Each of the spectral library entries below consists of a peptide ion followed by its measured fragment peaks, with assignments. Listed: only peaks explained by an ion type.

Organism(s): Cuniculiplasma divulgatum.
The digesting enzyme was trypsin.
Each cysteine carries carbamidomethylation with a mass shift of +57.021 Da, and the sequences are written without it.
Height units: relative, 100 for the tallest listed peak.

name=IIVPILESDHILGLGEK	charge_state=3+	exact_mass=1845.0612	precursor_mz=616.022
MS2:
m=199.177 h=89 a2
m=227.173 h=100 b2
m=326.241 h=24 b3
m=333.174 h=12 y3
m=503.280 h=16 y5
m=599.311 h=9 y11++
m=655.851 h=17 y12++
m=729.451 h=10 y7
m=1068.569 h=25 y10
m=1197.618 h=25 y11
m=1310.706 h=46 y12
m=1423.778 h=17 y13
Estimated probability: 0.90